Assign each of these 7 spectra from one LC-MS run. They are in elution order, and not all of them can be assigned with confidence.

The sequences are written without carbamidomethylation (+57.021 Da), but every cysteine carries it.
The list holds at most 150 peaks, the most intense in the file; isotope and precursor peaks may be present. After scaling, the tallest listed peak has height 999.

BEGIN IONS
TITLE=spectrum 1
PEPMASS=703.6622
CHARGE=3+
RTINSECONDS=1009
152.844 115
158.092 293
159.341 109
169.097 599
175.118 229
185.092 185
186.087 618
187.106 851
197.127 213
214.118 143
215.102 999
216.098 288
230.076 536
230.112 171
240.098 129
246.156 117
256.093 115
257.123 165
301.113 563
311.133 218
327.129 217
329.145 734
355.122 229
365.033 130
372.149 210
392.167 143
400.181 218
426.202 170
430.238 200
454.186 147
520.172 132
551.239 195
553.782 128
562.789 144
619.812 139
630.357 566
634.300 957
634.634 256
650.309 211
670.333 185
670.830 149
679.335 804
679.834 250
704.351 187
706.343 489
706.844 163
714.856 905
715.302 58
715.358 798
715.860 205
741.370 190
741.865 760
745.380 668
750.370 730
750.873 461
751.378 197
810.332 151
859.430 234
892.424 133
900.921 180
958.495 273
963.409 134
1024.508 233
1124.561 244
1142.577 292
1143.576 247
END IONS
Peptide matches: no peptide assigned

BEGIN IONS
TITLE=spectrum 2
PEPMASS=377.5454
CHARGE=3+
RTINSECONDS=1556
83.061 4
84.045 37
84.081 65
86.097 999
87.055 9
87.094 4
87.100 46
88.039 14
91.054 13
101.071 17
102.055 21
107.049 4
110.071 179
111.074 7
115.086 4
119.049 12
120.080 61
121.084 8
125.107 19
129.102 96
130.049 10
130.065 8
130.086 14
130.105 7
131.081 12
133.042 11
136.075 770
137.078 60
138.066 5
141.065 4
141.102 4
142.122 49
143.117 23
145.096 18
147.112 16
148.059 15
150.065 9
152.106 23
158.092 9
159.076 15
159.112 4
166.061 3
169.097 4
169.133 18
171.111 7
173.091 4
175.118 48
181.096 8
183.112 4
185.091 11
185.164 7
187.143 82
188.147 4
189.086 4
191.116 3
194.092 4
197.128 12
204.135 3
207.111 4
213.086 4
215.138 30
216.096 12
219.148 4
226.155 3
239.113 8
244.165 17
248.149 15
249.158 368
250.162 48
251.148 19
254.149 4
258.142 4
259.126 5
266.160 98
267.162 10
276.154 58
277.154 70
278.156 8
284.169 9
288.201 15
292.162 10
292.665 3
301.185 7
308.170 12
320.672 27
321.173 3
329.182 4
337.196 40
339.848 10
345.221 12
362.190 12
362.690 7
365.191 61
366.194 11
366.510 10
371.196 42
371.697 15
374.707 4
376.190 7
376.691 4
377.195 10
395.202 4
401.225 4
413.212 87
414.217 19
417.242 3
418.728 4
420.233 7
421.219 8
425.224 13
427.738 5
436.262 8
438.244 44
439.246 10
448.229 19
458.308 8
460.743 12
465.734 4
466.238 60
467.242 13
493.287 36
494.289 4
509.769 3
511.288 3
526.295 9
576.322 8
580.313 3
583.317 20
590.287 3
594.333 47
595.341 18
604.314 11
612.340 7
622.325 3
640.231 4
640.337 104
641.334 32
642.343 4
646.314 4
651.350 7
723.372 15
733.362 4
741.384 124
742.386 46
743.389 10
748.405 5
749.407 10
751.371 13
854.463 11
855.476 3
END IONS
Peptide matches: not identified

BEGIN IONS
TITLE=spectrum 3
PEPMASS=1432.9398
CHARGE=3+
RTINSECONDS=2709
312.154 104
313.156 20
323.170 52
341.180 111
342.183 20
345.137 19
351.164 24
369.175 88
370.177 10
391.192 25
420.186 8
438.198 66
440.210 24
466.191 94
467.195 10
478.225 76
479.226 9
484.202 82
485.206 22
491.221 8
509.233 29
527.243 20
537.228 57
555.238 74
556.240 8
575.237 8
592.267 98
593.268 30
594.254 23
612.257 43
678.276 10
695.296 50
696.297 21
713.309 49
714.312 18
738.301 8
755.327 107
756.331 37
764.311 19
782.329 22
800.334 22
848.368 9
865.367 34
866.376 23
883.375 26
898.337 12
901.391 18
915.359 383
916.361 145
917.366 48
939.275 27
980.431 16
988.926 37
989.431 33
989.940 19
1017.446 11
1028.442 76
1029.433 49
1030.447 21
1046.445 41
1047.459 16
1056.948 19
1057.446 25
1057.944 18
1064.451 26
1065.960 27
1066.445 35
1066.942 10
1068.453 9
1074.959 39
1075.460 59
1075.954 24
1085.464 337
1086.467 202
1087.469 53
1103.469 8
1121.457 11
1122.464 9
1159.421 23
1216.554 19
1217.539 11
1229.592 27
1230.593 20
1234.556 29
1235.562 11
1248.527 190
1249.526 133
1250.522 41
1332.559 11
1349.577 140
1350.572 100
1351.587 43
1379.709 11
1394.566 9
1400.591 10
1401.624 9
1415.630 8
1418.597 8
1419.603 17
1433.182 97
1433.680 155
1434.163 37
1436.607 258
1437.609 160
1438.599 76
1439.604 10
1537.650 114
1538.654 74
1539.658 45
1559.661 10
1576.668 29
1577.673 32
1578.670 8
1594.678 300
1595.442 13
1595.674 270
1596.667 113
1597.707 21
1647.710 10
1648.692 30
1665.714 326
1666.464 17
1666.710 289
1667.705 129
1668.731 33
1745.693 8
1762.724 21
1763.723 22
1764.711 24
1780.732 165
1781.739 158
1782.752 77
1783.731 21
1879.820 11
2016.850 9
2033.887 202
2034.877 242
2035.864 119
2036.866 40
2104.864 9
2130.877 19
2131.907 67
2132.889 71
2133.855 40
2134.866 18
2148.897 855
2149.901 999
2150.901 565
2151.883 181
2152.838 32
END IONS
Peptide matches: unknown

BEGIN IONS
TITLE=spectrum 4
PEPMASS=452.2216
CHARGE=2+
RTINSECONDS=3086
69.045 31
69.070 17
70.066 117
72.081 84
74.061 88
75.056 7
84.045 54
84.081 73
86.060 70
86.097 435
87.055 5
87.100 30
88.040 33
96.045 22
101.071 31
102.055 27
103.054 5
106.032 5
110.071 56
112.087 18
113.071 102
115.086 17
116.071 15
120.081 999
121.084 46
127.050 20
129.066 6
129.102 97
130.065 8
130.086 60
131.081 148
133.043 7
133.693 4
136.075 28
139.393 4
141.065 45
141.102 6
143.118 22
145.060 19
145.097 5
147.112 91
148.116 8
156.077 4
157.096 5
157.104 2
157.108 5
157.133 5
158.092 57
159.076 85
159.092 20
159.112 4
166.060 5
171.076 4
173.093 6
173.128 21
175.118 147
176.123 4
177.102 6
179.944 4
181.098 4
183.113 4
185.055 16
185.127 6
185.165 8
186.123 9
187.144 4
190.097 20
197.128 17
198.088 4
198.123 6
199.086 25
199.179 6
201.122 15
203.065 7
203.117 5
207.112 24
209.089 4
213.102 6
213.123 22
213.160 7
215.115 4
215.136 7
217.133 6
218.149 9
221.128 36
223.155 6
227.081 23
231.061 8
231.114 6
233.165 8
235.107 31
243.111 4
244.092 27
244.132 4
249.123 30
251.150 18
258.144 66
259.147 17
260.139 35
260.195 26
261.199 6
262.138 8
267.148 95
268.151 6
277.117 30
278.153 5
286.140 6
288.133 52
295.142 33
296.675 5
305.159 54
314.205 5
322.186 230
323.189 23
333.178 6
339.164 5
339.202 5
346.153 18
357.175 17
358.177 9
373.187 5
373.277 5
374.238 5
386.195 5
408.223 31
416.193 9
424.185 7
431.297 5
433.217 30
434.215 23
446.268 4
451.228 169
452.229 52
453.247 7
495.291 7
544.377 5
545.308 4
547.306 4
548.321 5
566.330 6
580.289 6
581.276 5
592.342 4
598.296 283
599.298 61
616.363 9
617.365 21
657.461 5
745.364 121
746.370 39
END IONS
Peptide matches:
1. GTFFEFR, 55%
Marked peaks:
| m/z | ion |
|---|---|
| 175.12 | y_1 |
| 322.19 | y_2 |
| 598.30 | y_4 |
| 745.36 | y_5 |
| 373.19 | y_5^2+ |
| 159.08 | b_2 |
| 157.11 | y_1-18 |
| 158.09 | y_1-17 |
| 305.16 | y_2-17 |
| 433.22 | y_3-18 |
| 580.29 | y_4-18 |
| 141.07 | b_2-18 |
| 288.13 | b_3-18 |
| 131.08 | a_2 |
| 278.15 | a_3 |
| 221.13 | internal TF-28 |
| 231.11 | internal TF-18 |
| 249.12 | internal TF |
| 267.15 | internal FF-28 |
| 277.12 | internal FE |
| 295.14 | internal FF |
| 424.19 | internal FFE |
| 74.06 | immonium T |
| 84.05 | immonium E-18 |
| 102.06 | immonium E |
| 112.09 | immonium R-17 |
| 120.08 | immonium F |
| 121.08 | immonium F isotope |
| 176.12 | y_1 isotope |
| 268.15 | internal FF-28 isotope |
| 323.19 | y_2 isotope |
| 599.30 | y_4 isotope |
| 746.37 | y_5 isotope |
Looks chimeric with: TTIHLPFITADK/3 at m/z 452.92, with y_1 147.11, y_2 262.14, y_3 333.18, b_4 453.25, y_5 547.31, b_5 566.33

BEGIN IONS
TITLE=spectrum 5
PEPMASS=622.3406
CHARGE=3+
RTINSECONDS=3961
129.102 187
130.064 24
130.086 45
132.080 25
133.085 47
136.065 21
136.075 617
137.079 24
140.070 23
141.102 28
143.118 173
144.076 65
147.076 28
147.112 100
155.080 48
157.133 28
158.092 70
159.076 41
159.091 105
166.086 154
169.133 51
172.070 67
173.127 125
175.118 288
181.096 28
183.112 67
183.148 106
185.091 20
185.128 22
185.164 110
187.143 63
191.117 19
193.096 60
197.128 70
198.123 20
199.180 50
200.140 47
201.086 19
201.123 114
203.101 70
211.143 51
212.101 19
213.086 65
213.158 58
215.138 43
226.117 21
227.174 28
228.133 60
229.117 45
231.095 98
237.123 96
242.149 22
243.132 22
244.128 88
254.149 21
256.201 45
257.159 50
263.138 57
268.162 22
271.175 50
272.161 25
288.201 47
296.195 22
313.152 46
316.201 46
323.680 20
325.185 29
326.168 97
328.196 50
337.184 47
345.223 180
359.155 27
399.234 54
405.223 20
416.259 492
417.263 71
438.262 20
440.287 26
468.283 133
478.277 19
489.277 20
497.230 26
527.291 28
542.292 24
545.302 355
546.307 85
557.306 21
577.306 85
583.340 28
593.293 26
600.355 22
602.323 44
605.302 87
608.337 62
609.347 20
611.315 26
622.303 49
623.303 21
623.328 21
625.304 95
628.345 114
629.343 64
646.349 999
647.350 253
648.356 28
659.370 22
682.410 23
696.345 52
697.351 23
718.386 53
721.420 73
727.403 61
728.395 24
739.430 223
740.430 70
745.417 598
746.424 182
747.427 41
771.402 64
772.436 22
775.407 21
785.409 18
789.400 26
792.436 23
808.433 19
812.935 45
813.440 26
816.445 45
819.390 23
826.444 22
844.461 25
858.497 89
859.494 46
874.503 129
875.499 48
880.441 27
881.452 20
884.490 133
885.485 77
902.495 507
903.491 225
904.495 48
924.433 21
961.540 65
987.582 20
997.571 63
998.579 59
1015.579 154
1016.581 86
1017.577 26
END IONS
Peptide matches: unassigned

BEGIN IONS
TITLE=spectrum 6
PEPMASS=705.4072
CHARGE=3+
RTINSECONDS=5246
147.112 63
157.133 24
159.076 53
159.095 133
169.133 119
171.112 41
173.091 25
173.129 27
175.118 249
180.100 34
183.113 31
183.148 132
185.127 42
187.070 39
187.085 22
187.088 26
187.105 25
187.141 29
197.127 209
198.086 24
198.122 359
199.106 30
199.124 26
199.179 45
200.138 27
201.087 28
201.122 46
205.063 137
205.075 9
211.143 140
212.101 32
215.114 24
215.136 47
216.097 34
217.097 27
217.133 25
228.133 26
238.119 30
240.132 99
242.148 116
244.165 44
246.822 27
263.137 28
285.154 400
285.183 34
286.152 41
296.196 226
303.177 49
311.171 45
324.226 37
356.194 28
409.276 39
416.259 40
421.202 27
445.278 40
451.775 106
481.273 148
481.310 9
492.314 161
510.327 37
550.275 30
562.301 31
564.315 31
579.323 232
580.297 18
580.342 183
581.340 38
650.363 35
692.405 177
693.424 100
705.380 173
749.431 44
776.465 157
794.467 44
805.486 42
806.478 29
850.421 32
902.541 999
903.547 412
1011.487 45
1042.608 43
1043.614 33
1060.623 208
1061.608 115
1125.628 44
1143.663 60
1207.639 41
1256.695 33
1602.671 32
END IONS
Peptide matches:
1. FAVAISIIFSYPLIFVGTR, 85%
Order not shown by the fragments: F1-I8, F9-Y11, F15-T18
Marked peaks:
| m/z | ion |
|---|---|
| 175.12 | y_1 |
| 579.32 | y_5 |
| 692.41 | y_6 |
| 805.49 | y_7 |
| 902.54 | y_8 |
| 451.78 | y_8^2+ |
| 650.36 | y_11^2+ |
| 562.30 | y_5-17 |
| 242.15 | internal AVA |
| 324.23 | internal PLI |
| 903.55 | y_8 isotope |

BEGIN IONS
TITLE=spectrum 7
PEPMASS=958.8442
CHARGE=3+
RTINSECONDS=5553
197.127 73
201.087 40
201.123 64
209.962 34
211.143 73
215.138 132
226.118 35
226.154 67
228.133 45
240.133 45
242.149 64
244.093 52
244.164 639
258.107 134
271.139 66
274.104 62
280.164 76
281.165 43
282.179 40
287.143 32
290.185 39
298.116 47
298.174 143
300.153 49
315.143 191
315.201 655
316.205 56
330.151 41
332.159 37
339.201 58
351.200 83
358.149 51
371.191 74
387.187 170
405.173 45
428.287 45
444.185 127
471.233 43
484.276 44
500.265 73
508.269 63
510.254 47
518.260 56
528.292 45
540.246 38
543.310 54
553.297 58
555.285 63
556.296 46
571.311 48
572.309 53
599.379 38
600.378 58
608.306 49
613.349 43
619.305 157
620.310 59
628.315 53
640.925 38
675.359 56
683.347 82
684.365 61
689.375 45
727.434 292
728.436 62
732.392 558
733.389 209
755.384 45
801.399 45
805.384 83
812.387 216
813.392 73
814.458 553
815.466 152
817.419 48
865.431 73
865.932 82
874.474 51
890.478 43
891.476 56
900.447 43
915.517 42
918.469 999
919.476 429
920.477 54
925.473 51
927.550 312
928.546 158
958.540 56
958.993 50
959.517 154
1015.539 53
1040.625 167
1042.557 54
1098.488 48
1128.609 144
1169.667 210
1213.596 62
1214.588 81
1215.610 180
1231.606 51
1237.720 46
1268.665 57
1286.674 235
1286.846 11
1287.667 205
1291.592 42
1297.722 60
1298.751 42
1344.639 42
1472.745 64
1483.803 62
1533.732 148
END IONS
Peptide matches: none found

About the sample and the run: This one is from Phaeodactylum tricornutum. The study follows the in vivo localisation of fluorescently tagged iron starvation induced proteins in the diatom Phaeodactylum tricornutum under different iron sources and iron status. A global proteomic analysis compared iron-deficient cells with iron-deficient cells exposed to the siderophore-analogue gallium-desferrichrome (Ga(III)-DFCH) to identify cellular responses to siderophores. Recorded for this sample: material: cells. Cleaved with trypsin. Mass spectrometer used: Q Exactive Plus.